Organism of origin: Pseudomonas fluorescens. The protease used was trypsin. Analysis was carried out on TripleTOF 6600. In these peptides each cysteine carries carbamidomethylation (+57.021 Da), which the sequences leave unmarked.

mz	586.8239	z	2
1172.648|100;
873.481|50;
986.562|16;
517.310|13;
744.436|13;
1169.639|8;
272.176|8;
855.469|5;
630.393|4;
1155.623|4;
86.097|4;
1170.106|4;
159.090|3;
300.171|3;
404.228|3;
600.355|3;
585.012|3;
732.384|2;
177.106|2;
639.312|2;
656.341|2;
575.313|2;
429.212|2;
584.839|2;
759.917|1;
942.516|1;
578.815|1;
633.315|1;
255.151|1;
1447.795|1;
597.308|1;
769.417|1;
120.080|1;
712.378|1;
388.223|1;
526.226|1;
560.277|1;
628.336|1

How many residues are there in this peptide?
9 residues.

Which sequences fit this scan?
{"WLENILTQR": "99%"}

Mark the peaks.
86.097 imm(L/I), 159.090 imm(W), 272.176 a2, 300.171 b2, 404.228 y3, 429.212 b3, 517.310 y4, 526.226 b4-NH3, 630.393 y5, 639.312 b5-NH3, 656.341 b5, 744.436 y6, 769.417 b6, 855.469 y7-H2O, 873.481 y7, 986.562 y8, 1172.648 prec

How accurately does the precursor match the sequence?
The error is -1.5 ppm, given a calculated m/z of 586.8248.

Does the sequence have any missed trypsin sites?
There are none.

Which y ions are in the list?
y3, y4, y5, y6, y7 and y8.